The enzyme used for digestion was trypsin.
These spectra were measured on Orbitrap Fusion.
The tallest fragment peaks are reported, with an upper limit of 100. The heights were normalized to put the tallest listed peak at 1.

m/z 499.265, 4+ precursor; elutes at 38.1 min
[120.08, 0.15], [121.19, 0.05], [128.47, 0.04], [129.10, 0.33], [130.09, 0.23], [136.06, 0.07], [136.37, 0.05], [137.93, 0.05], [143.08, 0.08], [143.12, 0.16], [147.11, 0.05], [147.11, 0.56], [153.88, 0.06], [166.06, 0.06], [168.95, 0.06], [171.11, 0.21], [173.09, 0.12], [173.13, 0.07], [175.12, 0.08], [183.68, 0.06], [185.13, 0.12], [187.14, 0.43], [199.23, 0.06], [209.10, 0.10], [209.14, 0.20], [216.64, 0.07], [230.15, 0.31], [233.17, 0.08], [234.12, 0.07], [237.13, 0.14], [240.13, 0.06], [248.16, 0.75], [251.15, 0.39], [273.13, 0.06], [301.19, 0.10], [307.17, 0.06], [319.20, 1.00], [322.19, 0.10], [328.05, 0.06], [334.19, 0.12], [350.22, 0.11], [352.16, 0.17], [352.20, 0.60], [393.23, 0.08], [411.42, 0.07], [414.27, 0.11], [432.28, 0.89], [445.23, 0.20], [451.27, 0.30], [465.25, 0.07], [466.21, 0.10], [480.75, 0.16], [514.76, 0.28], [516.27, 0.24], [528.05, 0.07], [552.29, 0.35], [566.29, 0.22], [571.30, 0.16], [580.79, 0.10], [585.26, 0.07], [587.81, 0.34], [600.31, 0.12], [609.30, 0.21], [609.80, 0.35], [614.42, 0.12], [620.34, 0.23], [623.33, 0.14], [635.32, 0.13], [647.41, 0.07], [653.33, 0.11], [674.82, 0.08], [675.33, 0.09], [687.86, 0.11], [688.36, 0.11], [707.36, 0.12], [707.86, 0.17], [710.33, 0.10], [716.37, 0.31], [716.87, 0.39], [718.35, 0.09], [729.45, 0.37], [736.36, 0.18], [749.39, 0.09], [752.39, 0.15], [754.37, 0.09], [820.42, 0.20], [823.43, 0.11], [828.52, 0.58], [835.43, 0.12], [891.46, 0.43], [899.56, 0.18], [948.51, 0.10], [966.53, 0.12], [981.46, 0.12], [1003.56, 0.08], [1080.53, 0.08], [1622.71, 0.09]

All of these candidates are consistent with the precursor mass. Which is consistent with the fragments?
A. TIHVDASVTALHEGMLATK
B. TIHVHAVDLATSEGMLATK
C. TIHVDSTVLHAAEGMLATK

TIHVDSTVLHAAEGMLATK, choice C. For the b and y ions, the match counts are 14 for A, 12 for B and 22 for C.

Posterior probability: 99%
Labelled peaks:
129.10,y1-H2O
130.09,y1-NH3
143.08,int AA
147.11,y1
173.09,int AT
185.13,int LA
187.14,a2
209.10,int HA
209.14,int HV-CO
216.64,y4²⁺
230.15,y2-H2O
237.13,int HV
248.16,y2
251.15,int IH
301.19,y3-H2O
319.20,y3
322.19,int LHA
334.19,b3-H2O
350.22,int IHV
352.16,int HVD
352.20,b3
393.23,int LHAA
414.27,y4-H2O
432.28,y4
451.27,b4
465.25,int IHVD
514.76,y10²⁺
552.29,b10²⁺
566.29,b5
571.30,y11²⁺
587.81,b11²⁺
620.34,y6
623.33,b12²⁺
635.32,b6-H2O
653.33,b6
687.86,b13²⁺
688.36,b13²⁺+i
707.36,b14-H2O²⁺
707.86,b14-H2O²⁺+i
716.37,b14²⁺
716.87,b14²⁺+i
736.36,b7-H2O
749.39,y7
754.37,b7
820.42,y8
835.43,b8-H2O
891.46,y9
948.51,b9-H2O
966.53,b9